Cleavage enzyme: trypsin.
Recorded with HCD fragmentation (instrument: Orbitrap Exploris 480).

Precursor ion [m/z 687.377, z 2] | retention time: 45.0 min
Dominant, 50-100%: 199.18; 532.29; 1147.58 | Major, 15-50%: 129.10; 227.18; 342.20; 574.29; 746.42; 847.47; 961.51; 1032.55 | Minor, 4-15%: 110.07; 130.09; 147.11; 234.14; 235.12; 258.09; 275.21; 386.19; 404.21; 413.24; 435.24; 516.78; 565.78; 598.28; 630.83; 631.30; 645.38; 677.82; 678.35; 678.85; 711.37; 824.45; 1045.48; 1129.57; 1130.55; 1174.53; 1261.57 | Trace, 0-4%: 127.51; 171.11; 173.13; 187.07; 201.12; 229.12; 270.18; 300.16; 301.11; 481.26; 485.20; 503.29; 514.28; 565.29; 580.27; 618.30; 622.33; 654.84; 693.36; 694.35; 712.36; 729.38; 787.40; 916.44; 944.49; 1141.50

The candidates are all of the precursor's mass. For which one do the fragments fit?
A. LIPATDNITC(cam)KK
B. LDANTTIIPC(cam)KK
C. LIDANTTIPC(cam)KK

C
Count the b and y ions that match: 7 for A, 9 for B and 18 for C.

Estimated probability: 0.99
Assignments: y1-H2O at 129.10, y1-NH3 at 130.09, y1 at 147.11, int(DA) at 187.07, a2 at 199.18, b2 at 227.18, int(ID) at 229.12, int(PC(cam)) at 258.09, y2 at 275.21, int(IDA) at 300.16, int(DAN) at 301.11, b3 at 342.20, int(PC(cam)K) at 386.19, b4 at 413.24, y3 at 435.24, y8(2+) at 481.26, y4-H2O at 514.28, y9(2+) at 516.78, y4 at 532.29, y10-H2O(2+) at 565.29, y10-NH3(2+) at 565.78, y10(2+) at 574.29, y11-NH3(2+) at 622.33, y11(2+) at 630.83, y5 at 645.38, b7-H2O at 711.37, b7 at 729.38, y6 at 746.42, b8-H2O at 824.45, y7 at 847.47, y8-NH3 at 944.49, y8 at 961.51, y9 at 1032.55, y10-H2O at 1129.57, y10-NH3 at 1130.55, y10 at 1147.58
Likely co-fragmented peptide: LSEEEFYKDSK (2+, m/z 687.83): b2 at 201.12, y2 at 234.14, y6 at 787.40, y7 at 916.44, y8 at 1045.48, b9 at 1141.50, y9 at 1174.53